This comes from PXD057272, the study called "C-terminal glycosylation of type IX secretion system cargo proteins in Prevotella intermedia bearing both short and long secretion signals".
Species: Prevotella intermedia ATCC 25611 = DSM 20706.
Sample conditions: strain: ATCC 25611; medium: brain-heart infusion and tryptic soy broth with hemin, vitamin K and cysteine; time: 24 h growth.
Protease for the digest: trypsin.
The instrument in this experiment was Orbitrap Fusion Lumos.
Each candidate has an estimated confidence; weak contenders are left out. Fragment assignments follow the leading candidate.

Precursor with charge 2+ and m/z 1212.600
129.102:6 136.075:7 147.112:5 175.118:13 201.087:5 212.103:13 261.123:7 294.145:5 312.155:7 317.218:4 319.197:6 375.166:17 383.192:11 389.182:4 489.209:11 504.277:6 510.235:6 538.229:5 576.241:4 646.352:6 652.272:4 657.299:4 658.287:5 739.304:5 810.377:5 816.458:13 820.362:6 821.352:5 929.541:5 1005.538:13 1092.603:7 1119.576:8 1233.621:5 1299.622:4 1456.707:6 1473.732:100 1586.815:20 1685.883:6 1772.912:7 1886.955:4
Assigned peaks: 175.118 [y1 +R], 504.277 [y4 +TID], 1005.538 [y8], 1119.576 [y9 +N], 1233.621 [y10 +N], 1473.732 [y12 +PE(me)], 1586.815 [y13 +I], 1685.883 [y14 +V], 1772.912 [y15 +S], 1886.955 [y16 +N], 261.123 [b2 +YP], 375.166 [b3 +N], 538.229 [b4 +Y], 652.272 [b5 +N], 739.304 [b6 +S], 1456.707 [y12-NH3], 820.362 [b7-H2O], 821.352 [b7-NH3], 510.235 [a4], 212.103 [internal-PN], 389.182 [internal-PYQ], 489.209 [internal-PNYN], 576.241 [internal-PNYNS], 136.075 [immonium Y]
Sequence: YPNYNSVIPE(me)NNPYQITIDR
Chance of being right: 90%
Modifications: methylation on E10; Calculated monoisotopic mass: 2423.1757 Da; Share of listed intensity explained: 74%; Backbone bonds with an ion: 12 of 19; Residues the ladder does not order: Y1-P2, P9-E10, P13-I16, T17-D19